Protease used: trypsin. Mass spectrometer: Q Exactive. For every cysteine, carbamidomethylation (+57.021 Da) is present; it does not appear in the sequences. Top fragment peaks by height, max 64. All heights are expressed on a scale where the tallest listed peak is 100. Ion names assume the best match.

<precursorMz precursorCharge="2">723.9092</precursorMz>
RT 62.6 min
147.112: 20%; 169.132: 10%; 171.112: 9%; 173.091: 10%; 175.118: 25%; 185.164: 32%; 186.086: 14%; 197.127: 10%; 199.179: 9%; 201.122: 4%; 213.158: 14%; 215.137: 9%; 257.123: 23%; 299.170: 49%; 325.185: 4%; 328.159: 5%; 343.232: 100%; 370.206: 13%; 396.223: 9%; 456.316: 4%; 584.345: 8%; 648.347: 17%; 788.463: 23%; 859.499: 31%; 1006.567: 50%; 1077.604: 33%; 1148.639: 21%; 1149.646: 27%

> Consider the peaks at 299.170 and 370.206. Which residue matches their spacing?
Observed difference: 71.036. Matching residue: alanine (A). Residue mass: 71.037.

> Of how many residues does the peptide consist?
14 residues.

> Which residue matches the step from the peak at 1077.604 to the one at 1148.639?
For a gap of 71.035, the match is alanine (A), with residue mass 71.037.

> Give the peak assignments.
y1 147.11; PV-CO internal 169.13; b2 171.11; GQ internal 186.09; PV internal 197.13; GQA internal 257.12; b3 299.17; GQAA internal 328.16; y3 343.23; b4 370.21; NALP internal 396.22; y4 456.32; y7 788.46; y8 859.50; y9 1006.57; y10 1077.60; y11 1148.64; y11 iso1 1149.65

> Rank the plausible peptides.
#1 IGQAAFAFNALPVK (almost certain, 99%)

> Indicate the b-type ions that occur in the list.
b2, b3 and b4.

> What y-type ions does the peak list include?
y1, y3, y4, y7, y8, y9, y10 and y11.

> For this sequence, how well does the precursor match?
Taking 723.9088 as the calculated m/z, the error equals +0.5 ppm.